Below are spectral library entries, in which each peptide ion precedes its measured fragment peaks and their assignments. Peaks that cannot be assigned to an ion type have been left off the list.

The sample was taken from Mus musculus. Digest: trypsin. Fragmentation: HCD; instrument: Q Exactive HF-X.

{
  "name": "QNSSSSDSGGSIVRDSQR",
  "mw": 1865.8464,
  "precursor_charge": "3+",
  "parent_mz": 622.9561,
  "mz": [175.1188, 225.0976, 226.0812, 243.1075, 313.1110, 390.2072, 537.7880, 538.2878, 581.2996, 616.9460, 638.8152, 682.3292, 725.8453, 769.3568, 812.8796, 869.8951],
  "intensity": [162, 228, 341, 138, 171, 359, 118, 122, 901, 776, 388, 841, 999, 615, 948, 224],
  "annotation": ["y1", "b2-H2O", "b2-NH3", "b2", "b3-NH3", "y3", "y10++", "y10++ iso1", "y11++", "p-H2O+++", "y12++", "y13++", "y14++", "y15++", "y16++", "y17++"]
}
Probability: 0.99